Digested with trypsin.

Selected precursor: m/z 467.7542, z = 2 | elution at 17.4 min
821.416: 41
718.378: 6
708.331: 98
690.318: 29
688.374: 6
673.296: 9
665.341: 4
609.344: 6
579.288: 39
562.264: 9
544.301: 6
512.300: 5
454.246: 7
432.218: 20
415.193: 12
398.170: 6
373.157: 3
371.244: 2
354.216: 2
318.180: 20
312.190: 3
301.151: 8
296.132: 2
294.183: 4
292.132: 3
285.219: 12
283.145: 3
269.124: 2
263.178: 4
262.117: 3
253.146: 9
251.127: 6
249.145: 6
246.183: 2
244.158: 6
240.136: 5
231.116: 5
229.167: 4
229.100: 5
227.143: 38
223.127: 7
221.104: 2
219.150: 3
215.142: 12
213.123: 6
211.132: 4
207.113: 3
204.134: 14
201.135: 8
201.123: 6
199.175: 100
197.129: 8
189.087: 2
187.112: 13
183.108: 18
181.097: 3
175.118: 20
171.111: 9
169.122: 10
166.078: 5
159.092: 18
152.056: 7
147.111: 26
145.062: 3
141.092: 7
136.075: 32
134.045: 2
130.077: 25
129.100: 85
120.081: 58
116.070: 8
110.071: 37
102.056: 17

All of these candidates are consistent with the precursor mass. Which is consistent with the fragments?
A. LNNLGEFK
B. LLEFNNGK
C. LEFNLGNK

Best fit: B

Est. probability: 99%
Annotation: immonium E at 102.056 | immonium F at 120.081 | y1 at 147.111 | y2 at 204.134 | y3-NH3 at 301.151 | y3 at 318.180 | y4-NH3 at 415.193 | y4 at 432.218 | y5-NH3 at 562.264 | y5 at 579.288 | y6-H2O at 690.318 | y6 at 708.331 | y7 at 821.416